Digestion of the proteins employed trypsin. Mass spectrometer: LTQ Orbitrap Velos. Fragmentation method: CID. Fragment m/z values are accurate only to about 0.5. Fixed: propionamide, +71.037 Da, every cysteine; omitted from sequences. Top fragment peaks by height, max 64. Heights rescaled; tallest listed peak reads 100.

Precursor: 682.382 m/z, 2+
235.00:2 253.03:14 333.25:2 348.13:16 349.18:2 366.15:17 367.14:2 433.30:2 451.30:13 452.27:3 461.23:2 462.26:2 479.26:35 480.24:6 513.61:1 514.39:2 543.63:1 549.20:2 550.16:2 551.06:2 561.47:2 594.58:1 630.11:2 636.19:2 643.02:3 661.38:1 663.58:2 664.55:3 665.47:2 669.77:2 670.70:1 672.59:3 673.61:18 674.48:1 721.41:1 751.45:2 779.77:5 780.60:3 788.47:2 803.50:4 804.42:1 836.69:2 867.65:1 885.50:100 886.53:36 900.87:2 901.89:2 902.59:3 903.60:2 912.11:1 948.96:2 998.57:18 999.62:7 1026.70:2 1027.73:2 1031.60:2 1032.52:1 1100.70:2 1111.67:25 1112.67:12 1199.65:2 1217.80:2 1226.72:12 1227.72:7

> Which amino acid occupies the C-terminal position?
It is lysine (K).

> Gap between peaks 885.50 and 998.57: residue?
Gap of 113.07 observed, consistent with residue mass 113.08 for leucine or isoleucine (L/I).

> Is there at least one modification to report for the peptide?
Modifications to report: none.

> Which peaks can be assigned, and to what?
253.03 [b2], 333.25 [y3], 348.13 [b3-H2O], 366.15 [b3], 367.14 [b3 13C], 451.30 [a4], 461.23 [b4-H2O], 462.26 [y4], 479.26 [b4], 480.24 [b4 13C], 561.47 [y5], 673.61 [prec-H2O++], 803.50 [b7], 804.42 [b7 13C], 885.50 [y8], 886.53 [y8 13C], 902.59 [b8], 903.60 [b8 13C], 998.57 [y9], 999.62 [y9 13C], 1031.60 [b9], 1032.52 [b9 13C], 1100.70 [b10-H2O], 1111.67 [y10], 1112.67 [y10 13C], 1217.80 [b11], 1226.72 [y11], 1227.72 [y11 13C]

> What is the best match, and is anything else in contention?
#1 HDLIPNLVESVK: very strong